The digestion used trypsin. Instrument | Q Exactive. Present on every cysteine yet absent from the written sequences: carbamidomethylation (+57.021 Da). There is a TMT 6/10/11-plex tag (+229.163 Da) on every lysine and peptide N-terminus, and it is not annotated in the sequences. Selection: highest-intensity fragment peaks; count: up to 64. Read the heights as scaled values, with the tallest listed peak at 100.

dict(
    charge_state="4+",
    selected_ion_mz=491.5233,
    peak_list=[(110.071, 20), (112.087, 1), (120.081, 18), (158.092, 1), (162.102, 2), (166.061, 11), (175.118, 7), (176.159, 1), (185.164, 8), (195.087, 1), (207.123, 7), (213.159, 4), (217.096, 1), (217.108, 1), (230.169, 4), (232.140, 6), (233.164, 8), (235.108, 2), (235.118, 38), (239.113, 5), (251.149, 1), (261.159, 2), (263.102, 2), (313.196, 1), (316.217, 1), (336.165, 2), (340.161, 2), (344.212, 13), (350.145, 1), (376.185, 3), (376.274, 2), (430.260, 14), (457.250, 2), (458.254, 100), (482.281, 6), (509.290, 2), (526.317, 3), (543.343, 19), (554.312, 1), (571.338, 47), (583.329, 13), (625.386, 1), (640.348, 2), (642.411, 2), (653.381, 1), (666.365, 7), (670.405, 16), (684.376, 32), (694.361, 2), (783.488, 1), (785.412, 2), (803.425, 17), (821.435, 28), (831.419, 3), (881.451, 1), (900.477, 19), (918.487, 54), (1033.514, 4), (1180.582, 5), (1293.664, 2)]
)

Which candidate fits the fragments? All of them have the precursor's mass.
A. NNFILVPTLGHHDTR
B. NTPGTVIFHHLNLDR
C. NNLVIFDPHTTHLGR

C, i.e. NNLVIFDPHTTHLGR.

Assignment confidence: secure, 99%
Peak identities: 110.071 = Imm-H, 112.087 = Imm-R-NH3, 120.081 = Imm-F, 158.092 = y_1-NH3, 175.118 = y_1, 185.164 = internal LV-CO, 207.123 = internal PH-CO, 213.159 = internal LV, 230.169 = tag ion, 232.140 = y_2, 233.164 = internal IF-CO, 235.108 = internal FD-CO, 235.118 = internal PH, 239.113 = internal HT, 251.149 = internal HL, 261.159 = internal IF, 263.102 = internal FD, 316.217 = a_1, 336.165 = internal PHT, 340.161 = internal HTT, 344.212 = b_1, 350.145 = internal DPH, 376.185 = internal IFD, 430.260 = a_2, 458.254 = b_2, 482.281 = y_4, 543.343 = a_3, 554.312 = b_3-NH3, 571.338 = b_3, 583.329 = y_5, 640.348 = b_9(2+), 642.411 = a_4, 653.381 = b_4-NH3, 666.365 = y_6-H2O, 670.405 = b_4, 684.376 = y_6, 783.488 = b_5, 803.425 = y_7-H2O, 821.435 = y_7, 900.477 = y_8-H2O, 918.487 = y_8, 1033.514 = y_9, 1180.582 = y_10, 1293.664 = y_11